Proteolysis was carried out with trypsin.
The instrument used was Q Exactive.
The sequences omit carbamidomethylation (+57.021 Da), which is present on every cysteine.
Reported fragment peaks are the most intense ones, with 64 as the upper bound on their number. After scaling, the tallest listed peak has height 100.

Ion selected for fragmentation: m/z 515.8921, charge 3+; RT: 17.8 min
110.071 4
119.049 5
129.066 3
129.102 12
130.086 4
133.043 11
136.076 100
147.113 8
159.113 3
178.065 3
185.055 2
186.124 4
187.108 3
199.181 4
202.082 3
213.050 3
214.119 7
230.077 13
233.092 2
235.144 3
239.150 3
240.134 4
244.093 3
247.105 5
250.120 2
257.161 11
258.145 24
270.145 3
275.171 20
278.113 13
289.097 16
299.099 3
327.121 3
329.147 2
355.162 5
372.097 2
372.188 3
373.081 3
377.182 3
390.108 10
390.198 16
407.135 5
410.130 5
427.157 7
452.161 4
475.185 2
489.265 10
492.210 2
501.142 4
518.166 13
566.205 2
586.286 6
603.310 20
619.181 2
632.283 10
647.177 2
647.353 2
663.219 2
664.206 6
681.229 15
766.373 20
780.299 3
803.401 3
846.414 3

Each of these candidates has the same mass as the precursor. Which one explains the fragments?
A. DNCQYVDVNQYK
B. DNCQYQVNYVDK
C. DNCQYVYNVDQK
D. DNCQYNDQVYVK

Which one? C, DNCQYVYNVDQK. Matched b and y ions by option: 7 for A, 5 for B, 11 for C and 5 for D.

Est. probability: 99%
What each peak is: {"147.113": "y1", "275.171": "y2", "390.198": "y3", "489.265": "y4", "603.310": "y5", "766.373": "y6", "230.077": "b2", "390.108": "b3", "518.166": "b4", "681.229": "b5", "780.299": "b6", "129.102": "y1-H2O", "130.086": "y1-NH3", "257.161": "y2-H2O", "258.145": "y2-NH3", "372.188": "y3-H2O", "586.286": "y5-NH3", "213.050": "b2-NH3", "372.097": "b3-H2O", "373.081": "b3-NH3", "501.142": "b4-NH3", "663.219": "b5-H2O", "664.206": "b5-NH3", "202.082": "a2", "186.124": "internal NV-CO", "214.119": "internal NV", "244.093": "internal DQ", "250.120": "internal YN-CO", "278.113": "internal YN", "289.097": "internal CQ", "329.147": "internal NVD", "377.182": "internal VYN", "452.161": "internal CQY", "492.210": "internal YNVD", "566.205": "internal NCQY", "133.043": "immonium C(cam)", "136.076": "immonium Y"}